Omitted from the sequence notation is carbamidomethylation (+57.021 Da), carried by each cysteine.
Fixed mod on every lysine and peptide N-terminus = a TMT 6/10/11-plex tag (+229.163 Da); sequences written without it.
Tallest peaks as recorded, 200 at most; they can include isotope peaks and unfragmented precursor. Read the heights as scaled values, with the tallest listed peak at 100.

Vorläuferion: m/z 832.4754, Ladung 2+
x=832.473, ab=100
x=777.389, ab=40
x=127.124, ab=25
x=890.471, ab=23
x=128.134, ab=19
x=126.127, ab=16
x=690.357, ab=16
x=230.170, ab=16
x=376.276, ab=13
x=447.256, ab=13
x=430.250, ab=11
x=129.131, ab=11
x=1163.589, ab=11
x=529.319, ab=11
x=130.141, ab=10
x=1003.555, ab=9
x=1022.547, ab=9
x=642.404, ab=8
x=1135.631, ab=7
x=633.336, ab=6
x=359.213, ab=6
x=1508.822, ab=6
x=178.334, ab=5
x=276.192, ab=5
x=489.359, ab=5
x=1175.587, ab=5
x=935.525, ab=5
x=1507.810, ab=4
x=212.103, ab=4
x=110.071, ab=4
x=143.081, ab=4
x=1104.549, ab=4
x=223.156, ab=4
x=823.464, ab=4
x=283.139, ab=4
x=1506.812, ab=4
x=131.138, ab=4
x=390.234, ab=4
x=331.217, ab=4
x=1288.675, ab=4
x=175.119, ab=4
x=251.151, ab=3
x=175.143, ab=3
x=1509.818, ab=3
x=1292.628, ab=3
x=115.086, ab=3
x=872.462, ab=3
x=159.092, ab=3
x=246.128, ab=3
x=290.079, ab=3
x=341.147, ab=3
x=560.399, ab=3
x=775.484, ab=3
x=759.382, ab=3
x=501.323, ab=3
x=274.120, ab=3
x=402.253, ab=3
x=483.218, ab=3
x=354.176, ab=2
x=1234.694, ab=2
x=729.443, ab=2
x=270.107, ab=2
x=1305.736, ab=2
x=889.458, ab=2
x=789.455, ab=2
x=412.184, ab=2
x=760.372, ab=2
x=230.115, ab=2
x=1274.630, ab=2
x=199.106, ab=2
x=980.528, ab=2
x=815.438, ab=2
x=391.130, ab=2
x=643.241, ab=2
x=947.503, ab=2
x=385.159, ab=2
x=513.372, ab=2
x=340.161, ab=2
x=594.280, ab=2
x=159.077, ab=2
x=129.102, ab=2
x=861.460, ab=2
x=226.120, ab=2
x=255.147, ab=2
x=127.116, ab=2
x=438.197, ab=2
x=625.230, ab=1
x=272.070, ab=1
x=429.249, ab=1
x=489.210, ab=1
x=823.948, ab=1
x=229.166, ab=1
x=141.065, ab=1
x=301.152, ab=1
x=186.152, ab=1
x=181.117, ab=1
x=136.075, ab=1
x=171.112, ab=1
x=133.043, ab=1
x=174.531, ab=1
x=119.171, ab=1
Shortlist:
* EAVLSCSQALK (99%)
Modified residues: only the fixed ones
Explained intensity: 54%
Backbone bonds with an ion: 9 of 10
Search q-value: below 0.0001
Species: Homo sapiens
Neutral mass: 1662.936 Da
Stretches of unproven order: S7-Q8
Interpreted peaks: 376.28 -> y(1), 489.36 -> y(2), 560.40 -> y(3), 775.48 -> y(5), 935.53 -> y(6), 1022.55 -> y(7), 1135.63 -> y(8), 1234.69 -> y(9), 1305.74 -> y(10), 359.21 -> b(1), 430.25 -> b(2), 529.32 -> b(3), 642.40 -> b(4), 729.44 -> b(5), 889.46 -> b(6), 1104.55 -> b(8), 1175.59 -> b(9), 1288.68 -> b(10), 331.22 -> a(1), 402.25 -> a(2), 501.32 -> a(3), 823.46 -> precursor-H2O^2+, 823.95 -> precursor-NH3^2+, 832.47 -> precursor^2+, 133.04 -> immonium C(cam), 230.17 -> whole tag, 126.13 -> reporter ion, 127.12 -> reporter ion, 128.13 -> reporter ion, 129.13 -> reporter ion, 130.14 -> reporter ion, 131.14 -> reporter ion

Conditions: Sample source (organism): Homo sapiens. Sample conditions: material: cultured cells. Proteins were cut into peptides with trypsin. MS/MS on Orbitrap Fusion Lumos, fragmentation by HCD.